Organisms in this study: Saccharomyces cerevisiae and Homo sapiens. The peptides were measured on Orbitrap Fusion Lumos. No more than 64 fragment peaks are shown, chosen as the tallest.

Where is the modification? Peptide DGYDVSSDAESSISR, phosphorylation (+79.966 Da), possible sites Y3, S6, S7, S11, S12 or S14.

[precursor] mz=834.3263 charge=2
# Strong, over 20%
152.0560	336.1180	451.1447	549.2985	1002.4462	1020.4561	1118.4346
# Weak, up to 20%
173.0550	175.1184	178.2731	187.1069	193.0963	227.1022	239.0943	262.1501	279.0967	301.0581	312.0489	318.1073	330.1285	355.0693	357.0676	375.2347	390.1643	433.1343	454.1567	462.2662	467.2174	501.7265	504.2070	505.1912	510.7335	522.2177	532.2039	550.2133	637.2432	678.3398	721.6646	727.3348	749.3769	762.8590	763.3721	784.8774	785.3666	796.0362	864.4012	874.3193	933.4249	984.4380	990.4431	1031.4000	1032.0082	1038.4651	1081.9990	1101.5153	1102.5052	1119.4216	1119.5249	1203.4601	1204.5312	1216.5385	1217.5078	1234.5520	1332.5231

Site: S7. Peptide: DGYDVSS[Phospho]DAESSISR. S7, not S6, is consistent with b6+ at 637.2432 and y9+ at 1031.4000. Agreement with b3+ at 336.1180, b4+ at 451.1447 and y10+ at 1118.4346 is found for S7 but not for Y3. Placement on S7 fits y5+ at 549.2985, y6+ at 678.3398 and y7+ at 749.3769; placement on S11 does not.

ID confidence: very high, 99%
Peak identities:
175.1184  y1+
262.1501  y2+
375.2347  y3+
462.2662  y4+
549.2985  y5+
678.3398  y6+
749.3769  y7+
864.4012  y8+
1031.4000  y9+
1118.4346  y10+
1217.5078  y11+
1332.5231  y12+
173.0550  b2+
336.1180  b3+
451.1447  b4+
550.2133  b5+
637.2432  b6+
933.4249  y9-H3PO4+
467.2174  y9-H3PO4++
1020.4561  y10-H3PO4+
510.7335  y10-H3PO4++
1119.5249  y11-H3PO4+
1234.5520  y12-H3PO4+
318.1073  b3-H2O+
433.1343  b4-H2O+
532.2039  b5-H2O+
522.2177  a5+
187.1069  internal-VS
279.0967  internal-YD
1119.4216  y10+ isotope